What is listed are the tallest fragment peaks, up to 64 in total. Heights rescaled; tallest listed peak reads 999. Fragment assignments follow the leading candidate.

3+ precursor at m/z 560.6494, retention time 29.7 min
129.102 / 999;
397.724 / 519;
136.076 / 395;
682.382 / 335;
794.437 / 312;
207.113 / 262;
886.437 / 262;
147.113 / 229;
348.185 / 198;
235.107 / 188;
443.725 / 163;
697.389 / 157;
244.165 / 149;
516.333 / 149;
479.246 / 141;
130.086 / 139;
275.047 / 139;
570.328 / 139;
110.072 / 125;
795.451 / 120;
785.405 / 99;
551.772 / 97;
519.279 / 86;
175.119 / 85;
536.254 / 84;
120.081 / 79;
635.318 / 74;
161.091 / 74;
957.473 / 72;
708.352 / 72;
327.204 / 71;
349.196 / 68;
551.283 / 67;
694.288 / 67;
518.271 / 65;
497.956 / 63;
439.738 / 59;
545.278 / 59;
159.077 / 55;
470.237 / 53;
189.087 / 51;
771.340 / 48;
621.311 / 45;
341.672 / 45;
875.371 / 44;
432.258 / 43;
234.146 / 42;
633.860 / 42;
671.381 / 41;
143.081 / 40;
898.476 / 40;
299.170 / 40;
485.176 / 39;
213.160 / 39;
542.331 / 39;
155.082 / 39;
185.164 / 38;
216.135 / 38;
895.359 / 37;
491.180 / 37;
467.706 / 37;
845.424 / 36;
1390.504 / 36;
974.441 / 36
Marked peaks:
| m/z | ion |
|---|---|
| 147.11 | y(1) +K |
| 244.17 | y(2) +P |
| 697.39 | y(6) |
| 349.20 | y(6)++ |
| 794.44 | y(7) +P |
| 397.72 | y(7)++ |
| 633.86 | y(12)++ |
| 682.38 | y(13)++ +P |
| 497.96 | y(14)+++ +K |
| 189.09 | b(2) +ST |
| 129.10 | y(1)-H2O |
| 130.09 | y(1)-NH3 |
| 299.17 | b(3)-H2O |
| 161.09 | a(2) |
| 327.20 | internal TKP |
| 551.28 | internal PPVEQ |
| 570.33 | internal PGLSSK |
Assignment: STKPGLSSKPPVEQPK
Assignment confidence: 99%
Modifications: none; Formula: C74H126N20O24; Calculated mass: 1678.9254 Da; Explained intensity: 46%; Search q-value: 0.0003; Precursor neutral mass: 1678.926 Da; Order taken from the database: S1-T2, G5-K9, P11-Q14
Probably co-isolated: YATSHEWVK, charge 2, m/z 560.77; its peaks: b(2) 235.11, y(3) 432.26, b(7) 875.37, y(7) 886.44, y(8) 957.47, b(8) 974.44

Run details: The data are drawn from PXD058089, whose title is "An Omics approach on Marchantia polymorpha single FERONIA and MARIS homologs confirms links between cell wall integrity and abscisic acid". The material is from Marchantia polymorpha. Sample details: run type: fraction series; material: thallus with rhizoids; pooled conditions: Tak-1, Tak-2, Mpfer-1, Mpmri-1; extract: strong cation exchange fractionation; fraction: SCX fraction 8. Enzyme used for proteolysis: trypsin. Fragment spectra were generated by HCD and measured on Q Exactive Plus.